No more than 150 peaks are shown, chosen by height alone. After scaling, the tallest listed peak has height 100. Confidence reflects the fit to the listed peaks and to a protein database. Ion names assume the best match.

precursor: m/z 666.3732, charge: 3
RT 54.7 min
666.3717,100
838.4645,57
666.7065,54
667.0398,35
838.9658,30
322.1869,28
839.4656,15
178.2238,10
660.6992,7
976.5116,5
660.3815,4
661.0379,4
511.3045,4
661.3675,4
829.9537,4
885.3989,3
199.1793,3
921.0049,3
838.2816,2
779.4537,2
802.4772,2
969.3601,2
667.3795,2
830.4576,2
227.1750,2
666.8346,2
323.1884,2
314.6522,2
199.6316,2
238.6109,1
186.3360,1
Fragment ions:
322.1869 → y2
323.1884 → y2 M+1
511.3045 → b9(2+)
660.6992 → precursor-17(3+)
661.0379 → precursor-17(3+) M+1
661.3675 → precursor-17(3+) M+2
666.3717 → precursor(3+)
666.7065 → precursor(3+) M+1
667.0398 → precursor(3+) M+2
667.3795 → precursor(3+) M+3
829.9537 → b15-17(2+)
830.4576 → b15-17(2+) M+1
838.4645 → b15(2+)
838.9658 → b15(2+) M+1
839.4656 → b15(2+) M+2
921.0049 → y16(2+)
976.5116 → y8
Candidate peptides: {"RPIK[GG]GAAGRPLELSDFR": "60%"}
Measured neutral mass: 1996.098 Da

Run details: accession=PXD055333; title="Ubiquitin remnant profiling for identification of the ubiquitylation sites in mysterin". Material from Homo sapiens was analysed. Sample details: strain: HEK293T; material: cells; extract: K-ε-GG ubiquitin remnant peptide enrichment. The digestion used trypsin. Acquired on Orbitrap Fusion Lumos with HCD.